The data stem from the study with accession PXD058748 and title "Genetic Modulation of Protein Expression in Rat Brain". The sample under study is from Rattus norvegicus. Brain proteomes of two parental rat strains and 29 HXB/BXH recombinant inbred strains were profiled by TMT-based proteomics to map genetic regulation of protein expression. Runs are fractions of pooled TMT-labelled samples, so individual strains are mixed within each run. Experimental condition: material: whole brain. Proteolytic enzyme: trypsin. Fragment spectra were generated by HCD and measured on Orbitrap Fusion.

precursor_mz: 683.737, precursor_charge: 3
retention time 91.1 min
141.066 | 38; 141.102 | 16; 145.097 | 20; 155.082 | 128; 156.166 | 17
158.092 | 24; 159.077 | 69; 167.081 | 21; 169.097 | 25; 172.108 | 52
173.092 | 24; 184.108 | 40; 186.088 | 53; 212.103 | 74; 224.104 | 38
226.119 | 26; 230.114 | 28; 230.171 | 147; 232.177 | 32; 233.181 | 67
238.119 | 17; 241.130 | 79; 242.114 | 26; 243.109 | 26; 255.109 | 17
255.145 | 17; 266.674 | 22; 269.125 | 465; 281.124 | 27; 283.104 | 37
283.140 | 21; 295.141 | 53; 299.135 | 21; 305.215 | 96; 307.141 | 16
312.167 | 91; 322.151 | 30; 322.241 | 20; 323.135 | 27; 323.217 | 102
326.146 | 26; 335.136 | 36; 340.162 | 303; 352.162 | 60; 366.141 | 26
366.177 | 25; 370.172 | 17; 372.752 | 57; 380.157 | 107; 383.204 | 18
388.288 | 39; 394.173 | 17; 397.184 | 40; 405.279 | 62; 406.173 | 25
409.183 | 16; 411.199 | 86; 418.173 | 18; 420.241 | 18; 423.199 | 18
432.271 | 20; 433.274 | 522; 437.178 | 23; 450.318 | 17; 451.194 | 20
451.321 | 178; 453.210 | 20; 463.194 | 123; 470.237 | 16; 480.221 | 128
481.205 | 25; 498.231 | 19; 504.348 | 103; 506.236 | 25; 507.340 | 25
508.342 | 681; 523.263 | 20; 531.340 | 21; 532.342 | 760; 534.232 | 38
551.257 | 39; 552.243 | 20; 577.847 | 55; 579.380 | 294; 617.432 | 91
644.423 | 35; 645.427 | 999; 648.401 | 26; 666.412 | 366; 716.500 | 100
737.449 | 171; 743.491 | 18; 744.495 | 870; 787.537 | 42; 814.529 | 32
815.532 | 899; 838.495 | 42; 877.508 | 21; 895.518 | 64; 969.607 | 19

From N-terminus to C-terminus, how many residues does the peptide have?
It contains 16 residues.

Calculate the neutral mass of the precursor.
Neutral mass: 2048.189 Da; formula: (m/z − 1.00728) × 3.

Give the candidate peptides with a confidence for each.
1. [+304.2071]-QVLVAPGNAGTASAGK[+304.2071]	near certain, 99%

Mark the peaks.
141.07 internal-GT-H2O, 141.10 internal-AP-CO, 145.10 internal-TA-CO, 155.08 internal-PG, 158.09 internal-NA-CO, 159.08 internal-GT, 169.10 internal-AP, 173.09 internal-TA, 186.09 internal-NA, 212.10 internal-AGT-H2O, 226.12 internal-APG, 230.11 internal-AGT, 243.11 internal-GNA, 269.13 internal-PGN, 305.22 whole tag, 340.16 internal-APGN, 397.18 internal-PGNAG, 405.28 a1, 433.27 b1, 451.32 y1, 498.23 internal-PGNAGT, 504.35 a2, 508.34 y2, 532.34 b2, 579.38 y3, 617.43 a3, 645.43 b3, 648.40 y4-H2O, 666.41 y4, 716.50 a4, 737.45 y5, 744.50 b4, 787.54 a5, 815.53 b5, 838.50 y6, 877.51 y7-H2O, 895.52 y7, 969.61 b7

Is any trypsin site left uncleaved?
None were missed.